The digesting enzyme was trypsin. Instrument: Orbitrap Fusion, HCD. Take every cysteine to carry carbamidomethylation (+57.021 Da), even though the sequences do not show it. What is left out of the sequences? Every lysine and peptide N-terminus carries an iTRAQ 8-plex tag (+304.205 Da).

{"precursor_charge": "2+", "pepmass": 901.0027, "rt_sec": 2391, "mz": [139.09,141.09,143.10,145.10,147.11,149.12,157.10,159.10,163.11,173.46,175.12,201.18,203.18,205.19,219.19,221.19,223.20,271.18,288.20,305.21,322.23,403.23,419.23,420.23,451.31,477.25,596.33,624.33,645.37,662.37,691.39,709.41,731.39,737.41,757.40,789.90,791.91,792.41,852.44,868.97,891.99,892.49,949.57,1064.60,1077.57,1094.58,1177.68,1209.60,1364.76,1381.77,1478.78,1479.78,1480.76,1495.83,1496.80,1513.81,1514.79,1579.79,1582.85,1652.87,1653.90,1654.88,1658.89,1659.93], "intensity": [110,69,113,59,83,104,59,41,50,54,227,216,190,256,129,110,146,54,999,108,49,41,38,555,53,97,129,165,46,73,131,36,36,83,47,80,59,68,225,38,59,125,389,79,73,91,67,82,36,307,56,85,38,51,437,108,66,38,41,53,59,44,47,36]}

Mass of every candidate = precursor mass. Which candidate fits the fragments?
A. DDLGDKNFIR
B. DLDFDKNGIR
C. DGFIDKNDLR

It's C: DGFIDKNDLR. Number of matched b and y ions: 7 for A, 7 for B and 15 for C.

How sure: confident
What each peak is: {"y1": 175.12, "y2-NH3": 271.18, "y2": 288.20, "y3": 403.23, "b1": 420.23, "b2": 477.25, "a3": 596.33, "b3": 624.33, "DKN internal": 662.37, "y9 2+": 691.39, "a4": 709.41, "b4": 737.41, "b8 2+": 757.40, "b5": 852.44, "precursor-H2O 2+": 891.99, "precursor-NH3 2+": 892.49, "y5": 949.57, "y6": 1064.60, "y7": 1177.68, "y9-NH3": 1364.76, "y9": 1381.77, "b8-H2O": 1495.83, "b8-NH3": 1496.80, "b8": 1513.81}